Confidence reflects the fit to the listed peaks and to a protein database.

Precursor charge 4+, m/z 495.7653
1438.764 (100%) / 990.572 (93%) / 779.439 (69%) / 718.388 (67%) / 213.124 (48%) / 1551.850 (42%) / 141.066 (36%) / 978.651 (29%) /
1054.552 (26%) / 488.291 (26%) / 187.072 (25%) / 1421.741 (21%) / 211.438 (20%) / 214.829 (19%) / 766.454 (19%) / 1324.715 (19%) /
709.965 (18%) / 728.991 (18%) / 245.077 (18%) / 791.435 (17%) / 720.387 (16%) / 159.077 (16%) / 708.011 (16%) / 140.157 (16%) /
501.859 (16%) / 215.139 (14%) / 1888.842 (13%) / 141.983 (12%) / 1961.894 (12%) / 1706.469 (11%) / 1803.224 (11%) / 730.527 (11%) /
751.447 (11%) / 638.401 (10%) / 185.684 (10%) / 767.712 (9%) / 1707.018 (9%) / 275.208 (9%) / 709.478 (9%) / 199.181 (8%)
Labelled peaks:
| m/z | ion |
|---|---|
| 275.208 | y2 |
| 1054.552 | y10 |
| 1324.715 | y13 |
| 1438.764 | y14 |
| 1551.850 | y15 |
| 187.072 | b2 |
| 1421.741 | y14-NH3 |
| 159.077 | a2 |
Ranking:
1) ADELINAAKGSSNSYAIKK, probability 90%
Calculated mass: 1979.0324 Da
Precursor error: -0.1 ppm
Share of listed intensity explained: 27%
Cleavages seen: 6 of 18
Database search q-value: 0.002
Source protein: Small ribosomal subunit protein uS7 (RPS5, P46782)
Precursor neutral mass: 1979.032 Da

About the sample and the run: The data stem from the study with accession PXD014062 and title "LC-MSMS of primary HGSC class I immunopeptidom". Biological source: Homo sapiens. The spectra come from peptides that were not subjected to protease digestion. For these measurements the instrument was Q Exactive HF.